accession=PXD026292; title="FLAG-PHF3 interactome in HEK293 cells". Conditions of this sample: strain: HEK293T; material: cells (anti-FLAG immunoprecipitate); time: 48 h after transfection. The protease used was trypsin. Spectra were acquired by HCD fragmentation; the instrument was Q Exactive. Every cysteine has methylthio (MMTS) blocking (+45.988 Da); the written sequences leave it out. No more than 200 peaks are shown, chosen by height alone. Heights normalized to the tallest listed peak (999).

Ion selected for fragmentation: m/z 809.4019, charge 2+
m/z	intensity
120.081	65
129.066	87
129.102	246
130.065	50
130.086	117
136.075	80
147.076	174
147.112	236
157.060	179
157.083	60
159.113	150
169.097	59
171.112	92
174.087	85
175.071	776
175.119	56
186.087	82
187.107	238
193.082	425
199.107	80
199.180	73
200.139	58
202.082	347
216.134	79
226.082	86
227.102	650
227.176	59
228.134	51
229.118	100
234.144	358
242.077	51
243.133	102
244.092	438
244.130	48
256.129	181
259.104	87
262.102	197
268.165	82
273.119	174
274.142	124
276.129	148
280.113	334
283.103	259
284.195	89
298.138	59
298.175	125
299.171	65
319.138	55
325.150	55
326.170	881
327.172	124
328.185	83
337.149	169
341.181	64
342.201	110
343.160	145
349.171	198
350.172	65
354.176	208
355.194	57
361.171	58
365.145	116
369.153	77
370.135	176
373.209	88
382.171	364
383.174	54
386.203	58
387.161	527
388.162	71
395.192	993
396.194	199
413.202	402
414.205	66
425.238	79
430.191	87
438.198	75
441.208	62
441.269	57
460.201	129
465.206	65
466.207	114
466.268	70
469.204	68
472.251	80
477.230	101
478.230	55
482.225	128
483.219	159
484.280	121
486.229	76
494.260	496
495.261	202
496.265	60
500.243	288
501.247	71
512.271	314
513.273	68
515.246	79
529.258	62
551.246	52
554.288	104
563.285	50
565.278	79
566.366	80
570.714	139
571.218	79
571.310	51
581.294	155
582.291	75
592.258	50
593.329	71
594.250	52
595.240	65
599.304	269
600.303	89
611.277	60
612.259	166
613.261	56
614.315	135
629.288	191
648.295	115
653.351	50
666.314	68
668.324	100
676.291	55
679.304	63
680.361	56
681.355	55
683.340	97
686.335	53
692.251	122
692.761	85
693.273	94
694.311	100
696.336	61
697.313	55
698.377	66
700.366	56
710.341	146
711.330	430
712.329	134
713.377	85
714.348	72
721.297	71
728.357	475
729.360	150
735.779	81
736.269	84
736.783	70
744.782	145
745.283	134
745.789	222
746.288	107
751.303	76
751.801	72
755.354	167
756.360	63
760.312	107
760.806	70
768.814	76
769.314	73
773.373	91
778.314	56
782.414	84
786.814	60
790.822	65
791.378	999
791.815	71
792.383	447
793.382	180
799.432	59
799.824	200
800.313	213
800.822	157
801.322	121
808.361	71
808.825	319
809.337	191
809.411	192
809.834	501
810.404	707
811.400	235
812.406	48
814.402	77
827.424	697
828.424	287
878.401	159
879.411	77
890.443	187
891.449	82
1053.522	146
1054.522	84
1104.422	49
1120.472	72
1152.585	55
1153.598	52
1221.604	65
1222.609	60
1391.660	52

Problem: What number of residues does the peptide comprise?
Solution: 16 residues.

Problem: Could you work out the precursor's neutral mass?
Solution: From (m/z − 1.00728) × 2 we get 1616.789 Da.

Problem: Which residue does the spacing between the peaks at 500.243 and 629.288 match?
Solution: A difference of 129.045 is observed; it matches glutamate (E), residue mass 129.043.

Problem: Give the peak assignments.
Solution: [(193.082, "y2 +SS"), (280.113, "y3 +S"), (466.207, "y5 +SV"), (565.278, "y6 +V"), (791.378, "y8 +PE"), (890.443, "y9 +V"), (202.082, "b2 +NS"), (259.104, "b3 +G"), (387.161, "b4 +Q"), (500.243, "b5 +I"), (629.288, "b6 +E"), (728.357, "b7 +V"), (827.424, "b8 +V"), (1053.522, "b10 +PE"), (1152.585, "b11 +V"), (175.071, "y2-H2O"), (262.102, "y3-H2O"), (361.171, "y4-H2O"), (773.373, "y8-H2O"), (242.077, "b3-NH3"), (369.153, "b4-H2O"), (370.135, "b4-NH3"), (483.219, "b5-NH3"), (611.277, "b6-H2O"), (612.259, "b6-NH3"), (710.341, "b7-H2O"), (711.330, "b7-NH3"), (1221.604, "b12-H2O"), (174.087, "a2"), (472.251, "a5"), (799.432, "a8"), (273.119, "int(SGQ)"), (299.171, "int(GQI)"), (326.170, "int(VPE)"), (328.185, "int(EVV)"), (342.201, "int(IEV)"), (373.209, "int(VSVS)"), (386.203, "int(SGQI)"), (413.202, "int(PEVS)"), (425.238, "int(EVVP)"), (441.269, "int(IEVV)"), (512.271, "int(PEVSV)"), (599.304, "int(PEVSVS)"), (327.172, "int(VPE) iso1"), (388.162, "b4 iso1"), (414.205, "int(PEVS) iso1"), (501.247, "b5 iso1"), (513.273, "int(PEVSV) iso1"), (600.303, "int(PEVSVS) iso1"), (613.261, "b6-NH3 iso1"), (712.329, "b7-NH3 iso1"), (729.360, "b7 iso1"), (792.383, "y8 iso1"), (793.382, "y8 iso2"), (828.424, "b8 iso1"), (891.449, "y9 iso1"), (1054.522, "b10 iso1"), (1153.598, "b11 iso1"), (1222.609, "b12-H2O iso1")]

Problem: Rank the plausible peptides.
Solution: NSGQIEVVPEVSVSSS (confidence 99%)

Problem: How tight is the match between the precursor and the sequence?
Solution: Expected m/z 809.4019; deviation -0.1 ppm.

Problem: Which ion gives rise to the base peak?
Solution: Ion: y8. m/z: 791.378. Corresponds to the last 8 residues (PEVSVSSS), charge 1+.

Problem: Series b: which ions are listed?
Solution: b2, b3, b4, b5, b6, b7, b8, b10 and b11.

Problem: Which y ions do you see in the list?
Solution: y2, y3, y5, y6, y8 and y9.